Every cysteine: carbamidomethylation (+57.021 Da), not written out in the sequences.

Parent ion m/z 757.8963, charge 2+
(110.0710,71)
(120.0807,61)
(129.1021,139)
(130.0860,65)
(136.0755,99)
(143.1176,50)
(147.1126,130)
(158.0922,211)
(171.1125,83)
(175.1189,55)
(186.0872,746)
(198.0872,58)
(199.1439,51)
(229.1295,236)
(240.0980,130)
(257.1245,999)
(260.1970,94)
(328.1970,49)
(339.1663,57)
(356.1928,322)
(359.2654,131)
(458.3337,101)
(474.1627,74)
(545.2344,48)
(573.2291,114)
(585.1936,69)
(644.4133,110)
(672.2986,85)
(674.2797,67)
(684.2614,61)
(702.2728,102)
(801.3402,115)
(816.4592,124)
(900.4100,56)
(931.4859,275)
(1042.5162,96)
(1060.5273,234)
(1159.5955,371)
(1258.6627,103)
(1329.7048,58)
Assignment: NAAVVEN[Deamidated]GDWVVLK
ID confidence: confident
Modifications: deamidation on N7; Formula: C68H107N17O22; Monoisotopic mass: 1513.7777 Da; Precursor error: +0.3 ppm; Matched intensity: 83%; Cleavages seen: 11 of 13; Organism: Prevotella intermedia; Order taken from the database: N1-A2, G8-D9
Peak identities: 129.1021 [y1-H2O], 130.0860 [y1-NH3], 143.1176 [internal AV-CO], 147.1126 [y1], 158.0922 [a2], 171.1125 [internal AV], 186.0872 [b2], 199.1439 [internal VV], 229.1295 [a3], 240.0980 [b3-NH3], 257.1245 [b3], 260.1970 [y2], 328.1970 [a4], 339.1663 [b4-NH3], 356.1928 [b4], 359.2654 [y3], 458.3337 [y4], 474.1627 [internal N[Deamidated]GDW], 644.4133 [y5], 816.4592 [y7], 931.4859 [y8], 1042.5162 [y9-H2O], 1060.5273 [y9], 1159.5955 [y10], 1258.6627 [y11], 1329.7048 [y12]

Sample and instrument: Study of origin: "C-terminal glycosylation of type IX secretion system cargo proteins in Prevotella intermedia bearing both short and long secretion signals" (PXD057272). organism=Prevotella intermedia ATCC 25611 = DSM 20706. Sample details: strain: ATCC 25611; medium: brain-heart infusion and tryptic soy broth with hemin, vitamin K and cysteine; time: 24 h growth. Digestion of the proteins employed trypsin. The experiment used Orbitrap Fusion Lumos as its mass spectrometer.